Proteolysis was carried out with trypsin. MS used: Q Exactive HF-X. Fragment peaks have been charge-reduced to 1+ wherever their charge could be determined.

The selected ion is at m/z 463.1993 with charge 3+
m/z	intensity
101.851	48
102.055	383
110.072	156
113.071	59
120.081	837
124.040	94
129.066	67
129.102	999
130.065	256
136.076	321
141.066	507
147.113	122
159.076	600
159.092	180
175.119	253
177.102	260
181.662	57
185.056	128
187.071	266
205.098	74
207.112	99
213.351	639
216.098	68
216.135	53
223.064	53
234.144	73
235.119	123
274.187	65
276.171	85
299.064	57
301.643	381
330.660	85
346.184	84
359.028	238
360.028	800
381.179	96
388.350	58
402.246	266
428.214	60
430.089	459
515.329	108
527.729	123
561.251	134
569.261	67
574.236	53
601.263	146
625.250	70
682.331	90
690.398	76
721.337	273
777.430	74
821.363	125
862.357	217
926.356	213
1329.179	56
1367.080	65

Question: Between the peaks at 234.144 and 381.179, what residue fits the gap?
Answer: Measured gap 147.035 versus residue mass 147.035: a match to methionine (M) with oxidation.

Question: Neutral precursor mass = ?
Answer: Using (m/z − 1.00728) × 3, the mass is 1386.576 Da.

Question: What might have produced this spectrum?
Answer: GEFKDWDEM[+15.9949]SK
Match probability: 99%

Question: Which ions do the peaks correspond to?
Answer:
102.055 imm E
120.081 imm F
129.102 y1-H2O+
147.113 y1+
159.076 a2+
159.092 imm W
187.071 b2+
216.135 y2-H2O+
234.144 y2+
381.179 y3+
527.729 y8++
561.251 y5-CH4SO+
569.261 y9-CH4SO++
601.263 y9++
625.250 y5+
862.357 y7-CH4SO+
926.356 y7+

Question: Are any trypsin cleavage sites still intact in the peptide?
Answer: missed=1; after K4.

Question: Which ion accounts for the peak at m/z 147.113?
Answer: m/z 147.113 is assigned as y1+, that is, the last residue (K), charge 1+.